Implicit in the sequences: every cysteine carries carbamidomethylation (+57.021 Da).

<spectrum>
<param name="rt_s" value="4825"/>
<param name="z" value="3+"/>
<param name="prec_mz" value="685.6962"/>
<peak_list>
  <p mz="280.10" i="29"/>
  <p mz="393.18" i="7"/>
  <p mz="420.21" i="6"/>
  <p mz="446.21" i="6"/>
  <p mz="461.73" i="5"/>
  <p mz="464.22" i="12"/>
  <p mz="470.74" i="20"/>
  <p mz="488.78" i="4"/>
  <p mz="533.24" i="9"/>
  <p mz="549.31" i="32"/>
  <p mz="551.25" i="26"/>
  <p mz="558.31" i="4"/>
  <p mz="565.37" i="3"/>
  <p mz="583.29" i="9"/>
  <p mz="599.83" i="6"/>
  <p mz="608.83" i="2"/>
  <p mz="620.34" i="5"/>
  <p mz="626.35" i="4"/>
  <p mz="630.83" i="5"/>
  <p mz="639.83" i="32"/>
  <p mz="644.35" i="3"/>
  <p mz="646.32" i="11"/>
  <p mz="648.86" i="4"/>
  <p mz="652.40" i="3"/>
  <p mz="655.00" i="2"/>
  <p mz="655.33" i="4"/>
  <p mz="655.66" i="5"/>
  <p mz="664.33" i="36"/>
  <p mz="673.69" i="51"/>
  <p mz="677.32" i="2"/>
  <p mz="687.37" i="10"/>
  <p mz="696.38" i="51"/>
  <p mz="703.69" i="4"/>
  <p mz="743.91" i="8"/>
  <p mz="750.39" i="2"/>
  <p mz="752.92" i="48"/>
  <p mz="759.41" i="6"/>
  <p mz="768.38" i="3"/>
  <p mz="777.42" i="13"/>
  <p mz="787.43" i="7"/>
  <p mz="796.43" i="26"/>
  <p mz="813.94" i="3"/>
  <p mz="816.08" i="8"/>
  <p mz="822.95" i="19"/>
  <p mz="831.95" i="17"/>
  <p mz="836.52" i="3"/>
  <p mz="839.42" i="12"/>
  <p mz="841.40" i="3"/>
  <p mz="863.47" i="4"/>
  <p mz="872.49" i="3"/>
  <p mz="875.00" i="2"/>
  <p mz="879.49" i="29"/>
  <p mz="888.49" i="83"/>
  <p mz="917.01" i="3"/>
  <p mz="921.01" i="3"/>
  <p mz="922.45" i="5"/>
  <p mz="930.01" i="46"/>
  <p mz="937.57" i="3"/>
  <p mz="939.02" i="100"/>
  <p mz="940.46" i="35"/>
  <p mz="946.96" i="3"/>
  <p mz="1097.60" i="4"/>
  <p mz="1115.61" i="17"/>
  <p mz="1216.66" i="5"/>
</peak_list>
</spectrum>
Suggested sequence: AVNFHQAATPQLLLSALTC - 0.99
Modifications: only the fixed ones
Molecular formula: C91H147N25O27S
Monoisotopic mass: 2054.0619 Da
Mass error: +2.4 ppm
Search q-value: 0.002
Measured neutral mass: 2054.067 Da
Residues whose order the peaks leave open: A1-A7, P10-Q11
Peaks accounted for: 280.10: y2, 393.18: y3, 464.22: y4, 551.25: y5, 664.33: y6, 777.42: y7, 1115.61: y10, 1216.66: y11, 768.38: b7, 839.42: b8, 420.21: b8++, 940.46: b9, 470.74: b9++, 583.29: b11++, 639.83: b12++, 696.38: b13++, 752.92: b14++, 796.43: b15++, 831.95: b16++, 888.49: b17++, 939.02: b18++, 446.21: y4-H2O, 533.24: y5-H2O, 646.32: y6-H2O, 759.41: y7-H2O, 872.49: y8-H2O, 1097.60: y10-H2O, 922.45: b9-H2O, 461.73: b9-H2O++, 630.83: b12-H2O++, 687.37: b13-H2O++, 743.91: b14-H2O++, 787.43: b15-H2O++, 822.95: b16-H2O++, 879.49: b17-H2O++, 930.01: b18-H2O++, 565.37: internal-PQLLL, 652.40: internal-PQLLLS

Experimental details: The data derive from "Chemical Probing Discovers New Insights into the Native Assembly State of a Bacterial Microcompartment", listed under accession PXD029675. The specimen is from Salmonella enterica subsp. enterica serovar Typhimurium str. LT2. Sample details: strain: LT2; treatment: DSSO cross-linker. Digested with trypsin. Instrument used: Orbitrap Fusion Lumos. Fragmentation used: CID.